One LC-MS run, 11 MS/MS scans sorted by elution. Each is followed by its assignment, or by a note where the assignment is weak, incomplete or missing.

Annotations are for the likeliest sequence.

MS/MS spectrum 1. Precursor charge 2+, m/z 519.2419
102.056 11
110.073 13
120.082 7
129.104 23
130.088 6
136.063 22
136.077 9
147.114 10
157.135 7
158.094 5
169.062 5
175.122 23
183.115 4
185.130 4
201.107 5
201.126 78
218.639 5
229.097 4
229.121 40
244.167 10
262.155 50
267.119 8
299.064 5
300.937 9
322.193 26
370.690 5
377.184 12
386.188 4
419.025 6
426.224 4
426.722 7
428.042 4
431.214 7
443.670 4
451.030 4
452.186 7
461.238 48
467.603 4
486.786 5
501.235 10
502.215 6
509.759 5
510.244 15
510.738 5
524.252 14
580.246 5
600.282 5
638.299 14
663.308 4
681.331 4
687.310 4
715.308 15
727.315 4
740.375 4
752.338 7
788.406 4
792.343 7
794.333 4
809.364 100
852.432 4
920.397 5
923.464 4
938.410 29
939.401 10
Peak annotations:
mz,ion
175.122,y1
262.155,y2
377.184,y3
524.252,y4
638.299,y5
752.338,y6
809.364,y7
938.410,y8
229.121,b2
158.094,y1-NH3
792.343,y7-NH3
920.397,y8-H2O
201.126,a2
510.244,p-H2O 2+
229.097,internal NN
102.056,imm(E)
120.082,imm(F)
Matches:
1) VEGNNFDSR - 99%

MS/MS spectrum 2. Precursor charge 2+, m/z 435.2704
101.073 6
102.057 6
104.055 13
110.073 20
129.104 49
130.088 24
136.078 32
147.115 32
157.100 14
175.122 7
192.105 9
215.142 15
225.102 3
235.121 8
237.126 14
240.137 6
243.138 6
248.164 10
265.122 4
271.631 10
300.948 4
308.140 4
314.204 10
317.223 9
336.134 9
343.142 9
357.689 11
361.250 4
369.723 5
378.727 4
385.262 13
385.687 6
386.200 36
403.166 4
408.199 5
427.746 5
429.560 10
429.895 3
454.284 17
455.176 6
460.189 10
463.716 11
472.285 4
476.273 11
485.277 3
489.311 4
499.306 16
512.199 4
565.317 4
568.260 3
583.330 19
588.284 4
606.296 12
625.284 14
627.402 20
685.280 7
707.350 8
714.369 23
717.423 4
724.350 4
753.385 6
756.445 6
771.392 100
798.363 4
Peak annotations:
mz,ion
175.122,y1
385.262,y3
499.306,y4
627.402,y5
314.204,y5 2+
756.445,y6
378.727,y6 2+
243.138,b2
485.277,b4
369.723,y6-H2O 2+
215.142,a2
102.057,imm(E)
Matches:
1) LEKNPLR - 90%

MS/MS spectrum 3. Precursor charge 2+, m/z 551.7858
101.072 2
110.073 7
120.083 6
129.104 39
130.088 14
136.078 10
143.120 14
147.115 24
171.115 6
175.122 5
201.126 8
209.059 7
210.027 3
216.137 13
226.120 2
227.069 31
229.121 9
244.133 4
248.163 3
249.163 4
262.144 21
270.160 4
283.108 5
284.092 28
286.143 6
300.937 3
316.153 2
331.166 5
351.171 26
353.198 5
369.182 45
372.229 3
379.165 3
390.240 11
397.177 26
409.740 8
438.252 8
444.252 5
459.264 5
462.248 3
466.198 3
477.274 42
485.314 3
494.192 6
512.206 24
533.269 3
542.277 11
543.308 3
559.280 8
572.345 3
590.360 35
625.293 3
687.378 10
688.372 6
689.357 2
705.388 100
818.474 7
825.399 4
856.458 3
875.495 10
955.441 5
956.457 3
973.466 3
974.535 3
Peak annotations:
mz,ion
147.115,y1
216.137,b2
956.457,b8
130.088,y1-NH3
136.078,imm(Y)
Matches:
1) KSIYEM(ox)TSK - 75%

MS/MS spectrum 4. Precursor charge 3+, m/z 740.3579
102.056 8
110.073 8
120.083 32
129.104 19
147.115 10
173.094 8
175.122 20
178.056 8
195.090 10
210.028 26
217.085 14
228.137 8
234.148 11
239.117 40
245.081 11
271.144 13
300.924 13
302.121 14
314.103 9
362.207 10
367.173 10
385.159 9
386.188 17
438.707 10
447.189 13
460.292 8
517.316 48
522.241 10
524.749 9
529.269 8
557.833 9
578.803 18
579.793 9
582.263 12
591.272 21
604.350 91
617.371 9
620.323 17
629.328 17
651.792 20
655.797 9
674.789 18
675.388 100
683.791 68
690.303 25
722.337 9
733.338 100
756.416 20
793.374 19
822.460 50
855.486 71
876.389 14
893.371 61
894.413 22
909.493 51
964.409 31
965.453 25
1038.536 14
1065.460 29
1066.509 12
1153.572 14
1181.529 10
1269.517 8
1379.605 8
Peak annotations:
mz,ion
175.122,y1
460.292,y4
517.316,y5
604.350,y6
675.388,y7
822.460,y8
909.493,y9
1038.536,y10
1153.572,y11
722.337,b7
793.374,b8
894.413,b9
965.453,b10
1066.509,b11
1181.529,b12
591.272,b12 2+
655.797,b13 2+
438.707,b9-H2O 2+
524.749,b11-H2O 2+
582.263,b12-H2O 2+
1379.605,b14-H2O
690.303,b14-H2O 2+
173.094,internal AT
217.085,internal TD
245.081,internal DE
102.056,imm(E)
110.073,imm(H)
120.083,imm(F)
Matches:
1) IGANHNDATATDESFASGTAIR - 99%
Probable second peptide in the scan: THFKLEVPGM(ox)TAC(cam)PNC(cam)GASK (3+, m/z 741.02): y1 147.115, y2 234.148, b2 239.117, y4 362.207, b3 386.188, y5 522.241, y7 733.338, b6 756.416, b7 855.486, y8 893.371, y9 964.409, y10 1065.460, y12 1269.517

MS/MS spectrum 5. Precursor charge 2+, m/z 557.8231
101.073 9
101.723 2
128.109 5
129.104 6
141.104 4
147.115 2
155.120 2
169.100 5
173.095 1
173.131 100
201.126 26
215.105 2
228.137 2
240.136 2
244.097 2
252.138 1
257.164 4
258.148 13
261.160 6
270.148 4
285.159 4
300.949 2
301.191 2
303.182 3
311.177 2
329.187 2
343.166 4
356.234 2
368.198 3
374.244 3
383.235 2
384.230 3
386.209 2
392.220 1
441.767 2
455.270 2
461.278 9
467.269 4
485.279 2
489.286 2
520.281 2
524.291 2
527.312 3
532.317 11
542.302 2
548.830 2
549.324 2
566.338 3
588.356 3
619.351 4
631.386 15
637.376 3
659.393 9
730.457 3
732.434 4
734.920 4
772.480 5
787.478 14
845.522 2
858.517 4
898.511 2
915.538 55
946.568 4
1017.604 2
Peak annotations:
mz,ion
489.286,y4
588.356,y5
659.393,y6
772.480,y7
215.105,b2
343.166,b3
441.767,y8-H2O 2+
101.073,imm(Q)
Matches:
1) VDQLAVNSIR - 90%

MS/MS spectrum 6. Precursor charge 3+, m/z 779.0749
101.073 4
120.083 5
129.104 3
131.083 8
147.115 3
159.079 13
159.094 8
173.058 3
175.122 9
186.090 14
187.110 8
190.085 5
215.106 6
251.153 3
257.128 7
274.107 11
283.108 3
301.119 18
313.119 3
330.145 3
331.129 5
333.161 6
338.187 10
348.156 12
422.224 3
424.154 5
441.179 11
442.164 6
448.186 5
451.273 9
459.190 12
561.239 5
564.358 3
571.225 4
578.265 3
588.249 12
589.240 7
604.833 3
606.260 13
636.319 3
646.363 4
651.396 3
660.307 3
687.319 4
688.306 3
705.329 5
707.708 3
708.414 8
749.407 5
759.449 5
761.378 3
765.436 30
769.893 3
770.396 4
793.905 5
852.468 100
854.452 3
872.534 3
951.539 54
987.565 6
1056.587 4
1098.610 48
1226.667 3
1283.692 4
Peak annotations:
mz,ion
147.115,y1
646.363,y5
759.449,y6
872.534,y7
987.565,y8
793.905,y13 2+
707.708,y18 3+
215.106,b2
636.319,b6
749.407,b7
129.104,y1-H2O
187.110,a2
101.073,imm(Q)
159.094,imm(W)
Matches:
1) DVIGNHIPDNSWDILNKQEK - 90%
Probable second peptide in the scan: SADGQFVSGGSILYR (2+, m/z 778.90): b2 159.079, y1 175.122, b3 274.107, b4 331.129, y2 338.187, y3 451.273, b5 459.190, y4 564.358, b6 606.260, y5 651.396, b7 705.329, y6 708.414, y7 765.436, y8 852.468, y9 951.539, y10 1098.610, y11 1226.667, y12 1283.692

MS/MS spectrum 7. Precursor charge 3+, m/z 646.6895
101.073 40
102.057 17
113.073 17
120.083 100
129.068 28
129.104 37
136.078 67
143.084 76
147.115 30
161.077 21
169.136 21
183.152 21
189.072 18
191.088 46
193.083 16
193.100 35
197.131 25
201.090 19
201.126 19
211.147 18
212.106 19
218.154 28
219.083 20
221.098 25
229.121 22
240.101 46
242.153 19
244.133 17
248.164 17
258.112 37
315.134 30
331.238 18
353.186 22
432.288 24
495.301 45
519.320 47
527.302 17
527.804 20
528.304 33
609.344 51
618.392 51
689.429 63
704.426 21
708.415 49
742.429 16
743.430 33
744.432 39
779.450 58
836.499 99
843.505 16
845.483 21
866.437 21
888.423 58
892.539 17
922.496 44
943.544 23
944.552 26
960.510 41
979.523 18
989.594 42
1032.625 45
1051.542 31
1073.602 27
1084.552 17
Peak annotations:
mz,ion
147.115,y1
248.164,y2
432.288,y4
519.320,y5
618.392,y6
689.429,y7
836.499,y8
1032.625,y10
258.112,b2
129.104,y1-H2O
240.101,b2-H2O
353.186,b3-H2O
888.423,b7-H2O
1084.552,b9-H2O
102.057,a1
101.073,imm(Q)
120.083,imm(F)
136.078,imm(Y)
Matches:
1) EQIEDKYPVFAVSALTK - 99%

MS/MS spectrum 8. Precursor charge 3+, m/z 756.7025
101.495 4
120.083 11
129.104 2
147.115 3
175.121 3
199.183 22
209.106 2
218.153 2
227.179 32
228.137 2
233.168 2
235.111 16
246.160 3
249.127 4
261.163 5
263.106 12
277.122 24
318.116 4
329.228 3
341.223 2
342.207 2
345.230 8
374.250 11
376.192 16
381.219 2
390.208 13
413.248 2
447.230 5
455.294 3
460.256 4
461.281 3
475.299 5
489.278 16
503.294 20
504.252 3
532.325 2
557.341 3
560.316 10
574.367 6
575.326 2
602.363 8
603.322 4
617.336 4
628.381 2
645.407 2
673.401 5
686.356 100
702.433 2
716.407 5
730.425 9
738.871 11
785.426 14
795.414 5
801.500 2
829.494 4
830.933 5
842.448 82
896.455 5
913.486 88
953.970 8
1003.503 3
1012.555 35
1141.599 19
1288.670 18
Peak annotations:
mz,ion
147.115,y1
218.153,y2
381.219,y3
738.871,y12 2+
795.414,y13 2+
830.933,y14 2+
896.455,y15 2+
953.970,y16 2+
1003.503,y17 2+
263.106,b2
129.104,y1-H2O
235.111,a2
120.083,imm(F)
Matches:
1) DFVDMALPEDRPEMLQYAK - 90%

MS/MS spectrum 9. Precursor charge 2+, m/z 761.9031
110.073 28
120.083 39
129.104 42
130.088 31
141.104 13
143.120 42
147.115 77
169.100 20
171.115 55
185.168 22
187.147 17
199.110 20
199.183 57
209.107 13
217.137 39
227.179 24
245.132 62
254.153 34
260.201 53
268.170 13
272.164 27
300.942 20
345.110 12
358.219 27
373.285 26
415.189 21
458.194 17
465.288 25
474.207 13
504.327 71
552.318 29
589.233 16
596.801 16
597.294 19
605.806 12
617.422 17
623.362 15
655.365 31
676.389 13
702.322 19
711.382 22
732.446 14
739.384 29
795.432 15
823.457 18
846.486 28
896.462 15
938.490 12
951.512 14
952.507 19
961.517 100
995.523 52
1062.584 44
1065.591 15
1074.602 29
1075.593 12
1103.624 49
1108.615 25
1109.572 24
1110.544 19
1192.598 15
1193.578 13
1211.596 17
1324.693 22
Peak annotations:
mz,ion
147.115,y1
260.201,y2
504.327,y4
995.523,y8
1108.615,y9
1324.693,y11
711.382,y12 2+
199.110,b2
415.189,b4
129.104,y1-H2O
130.088,y1-NH3
597.294,b6-H2O
171.115,a2
358.219,internal PFI
120.083,imm(F)
Matches:
1) TPSELSEQFPFIK - 99%

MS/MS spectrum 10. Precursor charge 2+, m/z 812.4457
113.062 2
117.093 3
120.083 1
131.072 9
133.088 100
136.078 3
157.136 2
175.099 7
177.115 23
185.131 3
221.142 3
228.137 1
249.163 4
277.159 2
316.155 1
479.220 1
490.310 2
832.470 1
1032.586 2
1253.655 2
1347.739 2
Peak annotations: -
Matches:
1) LPGTDPAQWLPTLSK - 60%

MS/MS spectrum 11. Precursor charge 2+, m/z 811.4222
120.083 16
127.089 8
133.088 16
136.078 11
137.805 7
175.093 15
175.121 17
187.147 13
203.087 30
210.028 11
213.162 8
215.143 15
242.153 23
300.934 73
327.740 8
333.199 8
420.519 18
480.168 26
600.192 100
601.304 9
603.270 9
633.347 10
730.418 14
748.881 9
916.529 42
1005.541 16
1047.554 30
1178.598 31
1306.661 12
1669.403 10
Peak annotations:
mz,ion
175.121,y1
730.418,y6
916.529,y8
1047.554,y9
1178.598,y10
1306.661,y11
203.087,b2
175.093,a2
Matches:
1) AMLQMMSVIAELER - 90%

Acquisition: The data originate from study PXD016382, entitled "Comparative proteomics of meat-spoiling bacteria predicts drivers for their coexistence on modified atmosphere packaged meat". Digestion of the proteins employed trypsin. MS instrument: Q Exactive HF-X | fragmentation: HCD.